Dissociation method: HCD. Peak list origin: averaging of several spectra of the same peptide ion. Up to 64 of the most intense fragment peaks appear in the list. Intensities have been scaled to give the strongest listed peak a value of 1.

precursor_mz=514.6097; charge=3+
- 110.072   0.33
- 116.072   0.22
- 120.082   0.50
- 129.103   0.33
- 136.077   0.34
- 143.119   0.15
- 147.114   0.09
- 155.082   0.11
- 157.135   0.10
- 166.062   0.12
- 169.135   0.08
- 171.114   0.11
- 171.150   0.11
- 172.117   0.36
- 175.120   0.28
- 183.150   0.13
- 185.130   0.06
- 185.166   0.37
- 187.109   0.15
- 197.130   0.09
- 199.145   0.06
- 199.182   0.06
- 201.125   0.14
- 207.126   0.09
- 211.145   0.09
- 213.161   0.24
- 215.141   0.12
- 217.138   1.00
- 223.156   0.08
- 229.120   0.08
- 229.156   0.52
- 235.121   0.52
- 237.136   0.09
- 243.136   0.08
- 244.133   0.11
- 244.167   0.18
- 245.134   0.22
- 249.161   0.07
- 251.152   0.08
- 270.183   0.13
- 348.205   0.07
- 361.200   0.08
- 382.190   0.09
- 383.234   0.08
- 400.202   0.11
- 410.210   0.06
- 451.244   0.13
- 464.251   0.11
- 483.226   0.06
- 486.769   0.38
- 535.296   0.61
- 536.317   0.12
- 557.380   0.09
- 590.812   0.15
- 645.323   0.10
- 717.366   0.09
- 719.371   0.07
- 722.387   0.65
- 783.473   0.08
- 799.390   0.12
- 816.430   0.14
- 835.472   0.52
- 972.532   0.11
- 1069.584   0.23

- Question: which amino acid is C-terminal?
  Arginine, symbol R.

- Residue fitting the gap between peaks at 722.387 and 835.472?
  Spacing 113.085 -> leucine or isoleucine (L/I), residue mass 113.084.

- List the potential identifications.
  MLVEPHIGEFLTR
Chance of being right: 99%

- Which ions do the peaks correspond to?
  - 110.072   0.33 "Imm-H"
- 116.072   0.22 "?"
- 120.082   0.50 "Imm-F"
- 129.103   0.33 "?"
- 136.077   0.34 "?"
- 143.119   0.15 "internal IG-CO"
- 147.114   0.09 "?"
- 155.082   0.11 "?"
- 157.135   0.10 "?"
- 166.062   0.12 "?"
- 169.135   0.08 "?"
- 171.114   0.11 "internal IG"
- 171.150   0.11 "?"
- 172.117   0.36 "?"
- 175.120   0.28 "y1"
- 183.150   0.13 "?"
- 185.130   0.06 "?"
- 185.166   0.37 "internal LV-CO"
- 187.109   0.15 "?"
- 197.130   0.09 "internal LT-H2O"
- 199.145   0.06 "?"
- 199.182   0.06 "?"
- 201.125   0.14 "internal VE-CO"
- 207.126   0.09 "internal PH-CO"
- 211.145   0.09 "?"
- 213.161   0.24 "internal LV"
- 215.141   0.12 "internal LT"
- 217.138   1.00 "a2"
- 223.156   0.08 "internal HI-CO"
- 229.120   0.08 "internal VE"
- 229.156   0.52 "?"
- 235.121   0.52 "internal PH"
- 237.136   0.09 "?"
- 243.136   0.08 "?"
- 244.133   0.11 "?"
- 244.167   0.18 "?"
- 245.134   0.22 "b2"
- 249.161   0.07 "?"
- 251.152   0.08 "internal HI"
- 270.183   0.13 "?"
- 348.205   0.07 "internal PHI"
- 361.200   0.08 "?"
- 382.190   0.09 "?"
- 383.234   0.08 "?"
- 400.202   0.11 "?"
- 410.210   0.06 "?"
- 451.244   0.13 "?"
- 464.251   0.11 "?"
- 483.226   0.06 "?"
- 486.769   0.38 "y8++"
- 535.296   0.61 "y9++"
- 536.317   0.12 "y4"
- 557.380   0.09 "?"
- 590.812   0.15 "y10-H2O++"
- 645.323   0.10 "?"
- 717.366   0.09 "?"
- 719.371   0.07 "?"
- 722.387   0.65 "y6"
- 783.473   0.08 "?"
- 799.390   0.12 "?"
- 816.430   0.14 "?"
- 835.472   0.52 "y7"
- 972.532   0.11 "y8"
- 1069.584   0.23 "y9"

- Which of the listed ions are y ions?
  y1, y4, y6, y7, y8 and y9.